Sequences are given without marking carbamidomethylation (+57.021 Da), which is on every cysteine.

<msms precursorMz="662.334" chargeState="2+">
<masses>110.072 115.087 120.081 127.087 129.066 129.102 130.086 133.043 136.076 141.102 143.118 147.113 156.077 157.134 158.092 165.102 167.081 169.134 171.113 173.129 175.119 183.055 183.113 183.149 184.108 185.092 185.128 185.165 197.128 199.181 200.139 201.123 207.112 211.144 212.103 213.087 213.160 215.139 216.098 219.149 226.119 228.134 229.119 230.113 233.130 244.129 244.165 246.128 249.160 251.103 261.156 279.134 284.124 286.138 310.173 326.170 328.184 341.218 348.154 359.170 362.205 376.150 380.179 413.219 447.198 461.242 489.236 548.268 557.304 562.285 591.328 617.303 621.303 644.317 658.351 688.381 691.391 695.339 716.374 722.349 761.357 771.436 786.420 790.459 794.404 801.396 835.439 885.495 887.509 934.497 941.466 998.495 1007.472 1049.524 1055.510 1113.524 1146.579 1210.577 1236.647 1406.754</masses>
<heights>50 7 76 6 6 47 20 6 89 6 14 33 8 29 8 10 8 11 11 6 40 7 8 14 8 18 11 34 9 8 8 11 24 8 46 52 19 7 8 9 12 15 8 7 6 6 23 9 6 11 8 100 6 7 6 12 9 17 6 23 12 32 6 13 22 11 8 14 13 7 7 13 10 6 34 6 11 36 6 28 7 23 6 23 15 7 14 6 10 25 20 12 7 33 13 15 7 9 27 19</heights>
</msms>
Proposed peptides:
#1 LPDYLTSMVER: 0.60
#2 LPDYLTAM(ox)VER: 0.30
Fragment ions for the first candidate:
  175.119 y1+
  621.303 y5+
  722.349 y6+
  835.439 y7+
  998.495 y8+
  1113.524 y9+
  1210.577 y10+
  211.144 b2+
  326.170 b3+
  489.236 b4+
  158.092 y1-NH3+
  183.149 a2+
  461.242 a4+
  136.076 Imm-Y

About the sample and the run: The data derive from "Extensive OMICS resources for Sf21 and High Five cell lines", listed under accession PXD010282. The study covers Spodoptera frugiperda and Trichoplusia ni. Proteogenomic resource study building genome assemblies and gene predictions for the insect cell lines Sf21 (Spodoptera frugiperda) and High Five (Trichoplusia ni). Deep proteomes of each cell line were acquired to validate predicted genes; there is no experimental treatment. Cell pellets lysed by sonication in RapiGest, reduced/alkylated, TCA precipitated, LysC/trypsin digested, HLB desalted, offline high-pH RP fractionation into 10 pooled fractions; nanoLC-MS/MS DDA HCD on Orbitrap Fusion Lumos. Recorded for this sample: strain: Sf21; material: cells; extract: tryptic peptides, high pH reversed-phase prefractionated; method: MaxQuant Andromeda peak list, HCD FTMS. Proteolysis was carried out with trypsin. Charge deconvolution was applied to those fragments whose charge was readable.